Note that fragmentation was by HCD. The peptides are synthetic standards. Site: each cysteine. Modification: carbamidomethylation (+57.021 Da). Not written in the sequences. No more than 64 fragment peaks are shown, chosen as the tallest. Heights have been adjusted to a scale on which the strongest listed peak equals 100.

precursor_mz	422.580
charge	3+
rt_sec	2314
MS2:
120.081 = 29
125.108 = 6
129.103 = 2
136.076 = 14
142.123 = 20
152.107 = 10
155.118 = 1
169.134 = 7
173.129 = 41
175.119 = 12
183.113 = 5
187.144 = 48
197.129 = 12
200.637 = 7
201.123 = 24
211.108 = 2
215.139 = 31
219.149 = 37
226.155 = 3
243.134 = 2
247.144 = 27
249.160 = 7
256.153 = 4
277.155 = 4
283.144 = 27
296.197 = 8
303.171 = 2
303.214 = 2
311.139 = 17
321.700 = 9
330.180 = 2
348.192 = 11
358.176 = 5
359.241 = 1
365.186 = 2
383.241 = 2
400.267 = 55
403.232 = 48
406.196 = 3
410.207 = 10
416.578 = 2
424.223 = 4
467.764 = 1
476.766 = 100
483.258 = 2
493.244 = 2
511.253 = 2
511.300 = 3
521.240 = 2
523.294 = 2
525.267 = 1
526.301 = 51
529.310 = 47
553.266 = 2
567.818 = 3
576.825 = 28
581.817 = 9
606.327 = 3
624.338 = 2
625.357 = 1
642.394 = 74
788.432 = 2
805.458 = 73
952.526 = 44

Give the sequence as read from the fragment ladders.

The precursor m/z of 422.580 at charge 3+ translates to a neutral mass of 1264.718 Da.

y-ion ladder, read starting at the C-terminus, from H2O plus a proton (19.018):
y1 175.119: +156.101 = R
y2 303.214: +128.095 = K
y3 400.267: +97.053 = P
y4 529.310: +129.043 = E
y5 642.394: +113.084 = L/I
y6 805.458: +163.064 = Y
y7 952.526: +147.068 = F
From the last y ion to the intact peptide (MH+): 313.20 = a gap of unknown composition

b ladder from the N-terminus, baseline proton = 1.007:
b2 215.139: +214.132 = possibly L/I + T
b(n) 624.338: +409.199 = a gap of unknown composition

Across the two ladders, b 215.139 to the complement of y 952.526: 99.07 = V

From these steps alone: [214.132 Da]VFYLEPKR. Any L could be I.

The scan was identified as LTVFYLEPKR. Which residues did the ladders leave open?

- LT: calculated 214.132, observed 214.132
Its calculated mass is 1264.718 Da, and the precursor gives 1264.718.

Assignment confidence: 0.99
Peak assignments:
120.081: immonium F
136.076: immonium Y
173.129: internal-TV-CO
175.119: y_1+
183.113: internal-TV-H2O
187.144: a_2+
197.129: b_2-H2O+
200.637: y_3++
201.123: internal-TV
215.139: b_2+
219.149: internal-VF-CO
226.155: internal-PK
243.134: internal-LE
247.144: internal-VF
249.160: internal-YL-CO
256.153: y_4-H2O++
277.155: internal-YL
283.144: internal-FY-CO
296.197: b_3-H2O+
303.214: y_2+
311.139: internal-FY
321.700: y_5++
330.180: internal-TVF-H2O
348.192: internal-TVF
383.241: y_3-NH3+
400.267: y_3+
403.232: y_6++
406.196: internal-YLE
410.207: internal-VFY
416.578: precursor-H2O+++
424.223: internal-FYL
467.764: y_7-H2O++
476.766: y_7++
511.253: internal-TVFY
511.300: y_4-H2O+
523.294: internal-VFYL
526.301: y_8++
529.310: y_4+
553.266: internal-FYLE
567.818: y_9-H2O++
576.825: y_9++
606.327: b_5-H2O+
624.338: b_5+
642.394: y_5+
788.432: y_6-NH3+
805.458: y_6+
952.526: y_7+